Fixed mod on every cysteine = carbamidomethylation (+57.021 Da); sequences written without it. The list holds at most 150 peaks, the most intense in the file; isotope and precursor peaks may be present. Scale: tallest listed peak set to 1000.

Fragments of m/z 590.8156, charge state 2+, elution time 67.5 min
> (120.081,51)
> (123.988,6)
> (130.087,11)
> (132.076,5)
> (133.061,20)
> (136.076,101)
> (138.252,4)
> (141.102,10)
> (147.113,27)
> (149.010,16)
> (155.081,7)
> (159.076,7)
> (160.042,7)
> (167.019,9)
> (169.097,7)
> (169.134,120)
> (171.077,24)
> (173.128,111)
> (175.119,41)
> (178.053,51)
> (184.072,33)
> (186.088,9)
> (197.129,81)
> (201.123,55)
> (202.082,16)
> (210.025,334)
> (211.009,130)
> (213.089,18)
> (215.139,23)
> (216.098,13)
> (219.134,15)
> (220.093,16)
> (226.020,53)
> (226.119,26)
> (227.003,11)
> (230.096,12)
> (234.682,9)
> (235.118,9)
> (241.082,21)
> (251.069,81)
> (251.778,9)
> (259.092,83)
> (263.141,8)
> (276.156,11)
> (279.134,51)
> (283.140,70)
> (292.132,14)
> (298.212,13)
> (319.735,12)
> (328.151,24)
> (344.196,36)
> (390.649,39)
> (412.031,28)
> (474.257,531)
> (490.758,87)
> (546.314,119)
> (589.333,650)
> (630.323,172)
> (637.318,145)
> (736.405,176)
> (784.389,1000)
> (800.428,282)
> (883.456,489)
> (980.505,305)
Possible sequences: {"TVPVFYPTEK": "near certain"}
Chemical formula: C57H85N11O16
Mass error: -0.8 ppm
Matched intensity: 54%
Neutral mass: 1179.617 Da
Peptide ends: one end was not made by the enzyme
Ion assignments: 120.081 = immonium F | 130.087 = y1-NH3 | 136.076 = immonium Y | 147.113 = y1 | 169.134 = internal-VP-CO | 173.128 = a2 | 197.129 = internal-VP | 201.123 = b2 | 276.156 = y2 | 328.151 = internal-PTE | 344.196 = internal-PVF | 474.257 = y4 | 490.758 = y8²⁺ | 637.318 = y5 | 784.389 = y6 | 883.456 = y7 | 980.505 = y8

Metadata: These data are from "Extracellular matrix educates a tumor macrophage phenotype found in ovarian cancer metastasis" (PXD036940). The sample was taken from Homo sapiens. Protease used: trypsin. Mass spectrometer used: Q Exactive.